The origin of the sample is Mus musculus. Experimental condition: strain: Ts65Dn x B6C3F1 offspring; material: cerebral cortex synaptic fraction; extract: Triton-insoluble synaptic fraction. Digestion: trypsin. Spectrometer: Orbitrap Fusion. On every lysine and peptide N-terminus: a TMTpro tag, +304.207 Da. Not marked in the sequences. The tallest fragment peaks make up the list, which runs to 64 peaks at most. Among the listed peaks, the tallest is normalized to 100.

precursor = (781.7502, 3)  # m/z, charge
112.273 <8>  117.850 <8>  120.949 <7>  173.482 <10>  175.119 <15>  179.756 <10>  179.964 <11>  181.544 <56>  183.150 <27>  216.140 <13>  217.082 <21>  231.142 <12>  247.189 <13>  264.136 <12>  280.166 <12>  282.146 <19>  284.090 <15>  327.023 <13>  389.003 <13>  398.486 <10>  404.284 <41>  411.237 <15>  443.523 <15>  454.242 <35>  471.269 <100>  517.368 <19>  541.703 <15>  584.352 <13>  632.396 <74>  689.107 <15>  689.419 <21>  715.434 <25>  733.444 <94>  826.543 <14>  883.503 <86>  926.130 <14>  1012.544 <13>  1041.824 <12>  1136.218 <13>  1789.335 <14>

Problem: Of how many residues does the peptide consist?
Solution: The peptide is 19 residues long.

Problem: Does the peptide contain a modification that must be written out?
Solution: None.

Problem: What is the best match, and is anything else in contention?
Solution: VLDTPLSEGDEPTTLPAQR (confident, 99%)

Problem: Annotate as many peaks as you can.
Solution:
ion	m/z
y1	175.12
DT internal	217.08
b1	404.28
y4-17	454.24
y4	471.27
b2	517.37
y5	584.35
b3	632.40
b4-18	715.43
b4	733.44
y8	883.50
y9	1012.54

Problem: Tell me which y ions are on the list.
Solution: y1, y4, y5, y8 and y9.

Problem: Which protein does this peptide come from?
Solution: Spectrin beta chain (Sptb, Q3UGX2), residues 2156 to 2174.

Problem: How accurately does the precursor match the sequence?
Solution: The calculated m/z comes out at 781.7503, for an error of -0.1 ppm.